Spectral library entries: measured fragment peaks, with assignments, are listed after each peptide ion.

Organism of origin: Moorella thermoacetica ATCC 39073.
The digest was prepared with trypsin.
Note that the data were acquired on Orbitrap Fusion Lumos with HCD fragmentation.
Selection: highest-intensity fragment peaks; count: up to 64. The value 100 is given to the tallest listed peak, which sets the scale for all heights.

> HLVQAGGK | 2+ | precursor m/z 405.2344
[110.063, 3.8]
[110.072, 100.0] <Imm-H>
[129.102, 33.4] <y1-H2O>
[130.087, 20.7] <y1-NH3>
[138.055, 15.7]
[147.113, 33.0] <y1>
[155.082, 5.3]
[158.094, 4.8]
[167.083, 3.9]
[175.119, 29.5]
[178.135, 5.8]
[178.249, 11.7]
[185.093, 4.4]
[186.125, 7.7] <y2-H2O>
[186.148, 4.1]
[195.077, 5.7]
[203.123, 4.7]
[204.134, 12.9] <y2>
[205.109, 3.8]
[218.150, 11.8]
[223.155, 40.7] <a2>
[227.104, 5.1]
[228.136, 5.1] <int. VQ>
[230.136, 7.2]
[235.119, 13.9]
[246.158, 4.4]
[251.150, 37.0] <b2>
[261.156, 15.2] <y3>
[290.148, 5.6]
[297.161, 11.8]
[298.143, 4.1]
[332.194, 23.2] <y4>
[338.664, 3.7]
[339.122, 14.4]
[340.681, 6.4]
[346.152, 9.3]
[347.671, 4.8]
[350.220, 7.4] <b3>
[360.213, 5.1]
[374.641, 16.2]
[387.194, 14.0]
[388.199, 19.7]
[389.192, 5.7]
[396.197, 6.2]
[400.238, 4.2]
[416.267, 5.4]
[422.999, 3.6]
[442.246, 5.2]
[443.226, 7.9] <y5-NH3>
[456.256, 11.6]
[460.253, 8.3] <y5>
[465.162, 6.0]
[470.278, 5.8]
[478.276, 7.4] <b4>
[488.271, 5.0]
[492.239, 6.6]
[532.278, 3.7]
[545.309, 4.1]
[559.320, 33.2] <y6>
[576.189, 9.9]
[593.322, 6.7]
[594.208, 14.8]
[640.342, 26.1]
[672.406, 24.4] <y7>
ID confidence: high

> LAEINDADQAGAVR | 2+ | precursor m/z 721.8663
[110.071, 5.5]
[129.103, 12.1]
[130.087, 6.2]
[142.123, 4.5]
[143.118, 5.6]
[147.113, 10.9]
[157.134, 21.0] <a2>
[169.134, 4.5]
[175.120, 10.4] <y1>
[178.240, 13.4]
[185.129, 39.2] <b2>
[187.144, 100.0]
[197.129, 7.7]
[201.088, 9.2] <int. AE>
[201.124, 4.3]
[213.160, 5.5]
[215.139, 19.1]
[218.151, 6.8]
[226.118, 9.8]
[230.078, 13.2] <int. ND>
[244.093, 8.9] <int. DQ>
[299.171, 3.3] <int. AGAV>
[314.171, 33.0] <b3>
[314.209, 3.3]
[315.129, 13.9] <int. ADQ>
[328.080, 5.4]
[330.168, 4.2]
[339.166, 3.5]
[343.164, 4.4] <int. IND>
[345.104, 24.0]
[402.246, 9.4] <y4>
[433.242, 5.4]
[442.193, 6.0]
[462.200, 8.5]
[466.178, 4.8]
[473.286, 8.9] <y5>
[522.271, 3.4]
[579.258, 3.3]
[584.324, 3.5]
[601.341, 25.9] <y6>
[703.290, 9.8]
[716.368, 22.4] <y7>
[739.284, 5.2]
[744.828, 7.2]
[745.332, 14.9]
[750.378, 18.4]
[787.405, 33.6] <y8>
[802.379, 4.5]
[893.384, 3.4]
[902.432, 26.2] <y9>
[910.413, 5.2]
[911.418, 5.7]
[960.499, 6.4]
[999.451, 7.8] <y10-NH3>
[1016.477, 72.5] <y10>
[1027.446, 3.6]
[1047.474, 4.0]
[1048.477, 5.7]
[1129.564, 25.7] <y11>
[1163.509, 3.4]
[1240.586, 3.3] <y12-H2O>
[1258.602, 11.1] <y12>
[1264.546, 3.4]
[1329.630, 5.2] <y13>
ID confidence: high

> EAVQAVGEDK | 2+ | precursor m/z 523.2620
[129.103, 4.4] <y1-H2O>
[130.086, 2.4] <y1-NH3>
[147.113, 5.6] <y1>
[155.082, 2.7]
[173.092, 6.0] <a2>
[175.119, 2.4]
[183.077, 4.8] <b2-H2O>
[199.181, 49.1]
[201.087, 9.0] <b2>
[201.123, 4.6]
[215.139, 2.5]
[226.119, 1.9]
[227.176, 18.3]
[228.135, 5.0] <int. AVG>
[229.118, 1.8]
[230.114, 5.4]
[244.129, 2.8] <y2-H2O>
[254.150, 4.3]
[261.156, 6.2]
[262.140, 12.8] <y2>
[282.145, 5.6] <b3-H2O>
[299.172, 4.1] <int. AVQ>
[328.224, 2.1]
[329.146, 2.0]
[333.177, 6.5]
[358.178, 5.5]
[364.683, 4.7] <y7-H2O²⁺>
[371.153, 2.2]
[408.706, 2.6]
[410.200, 9.5] <b4-H2O>
[448.204, 18.4] <y4>
[457.733, 9.9]
[462.220, 7.4]
[466.739, 2.1]
[471.730, 2.4]
[481.241, 5.3] <b5-H2O>
[487.215, 3.5]
[505.761, 2.7]
[513.756, 2.2]
[514.275, 14.3]
[547.273, 12.9] <y5>
[558.254, 2.3]
[572.267, 3.6]
[573.252, 6.7]
[577.294, 4.5]
[578.297, 5.6]
[590.279, 15.3]
[618.310, 23.9] <y6>
[673.278, 3.5]
[700.330, 3.2]
[701.312, 8.5]
[715.356, 3.8]
[718.337, 11.4]
[728.360, 3.5] <y7-H2O>
[729.342, 17.2] <y7-NH3>
[746.370, 12.6] <y7>
[801.374, 3.0]
[802.356, 2.3]
[816.399, 2.6]
[819.385, 100.0]
[829.369, 5.2]
[845.436, 7.5] <y8>
[914.457, 4.9]
[932.469, 25.8]
ID confidence: high